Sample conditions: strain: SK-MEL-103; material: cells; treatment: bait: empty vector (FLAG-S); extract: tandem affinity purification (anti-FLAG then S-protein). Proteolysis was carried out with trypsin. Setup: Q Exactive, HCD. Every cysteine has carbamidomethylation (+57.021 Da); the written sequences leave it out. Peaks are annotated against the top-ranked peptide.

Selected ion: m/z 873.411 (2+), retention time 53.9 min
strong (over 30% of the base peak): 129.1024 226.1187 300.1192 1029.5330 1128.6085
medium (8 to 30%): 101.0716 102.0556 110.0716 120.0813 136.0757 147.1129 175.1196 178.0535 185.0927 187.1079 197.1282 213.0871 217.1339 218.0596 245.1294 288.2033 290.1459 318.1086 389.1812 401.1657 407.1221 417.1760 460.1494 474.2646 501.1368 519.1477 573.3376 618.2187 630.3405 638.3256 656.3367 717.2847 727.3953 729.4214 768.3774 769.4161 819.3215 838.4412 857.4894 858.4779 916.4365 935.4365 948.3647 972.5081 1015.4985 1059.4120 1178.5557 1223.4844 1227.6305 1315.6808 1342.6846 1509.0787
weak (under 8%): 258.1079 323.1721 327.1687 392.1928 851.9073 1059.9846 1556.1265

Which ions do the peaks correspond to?
175.12 [y(1)], 290.15 [y(2)], 474.26 [y(4)], 573.34 [y(5)], 729.42 [y(7)], 857.49 [y(9)], 972.51 [y(10)], 1029.53 [y(11)], 1128.61 [y(12)], 1342.68 [y(14)], 218.06 [b(2)], 519.15 [b(5)], 618.22 [b(6)], 717.28 [b(7)], 501.14 [b(5)-18], 401.17 [int. GEDV], 102.06 [imm. E]

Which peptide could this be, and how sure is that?
GCGEDVVGDGAGVVALDR (near certain, 99%)

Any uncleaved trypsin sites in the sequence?
No, none.

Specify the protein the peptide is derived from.
Thyroid receptor-interacting protein 6 (TRIP6, Q15654), residues 281 to 298.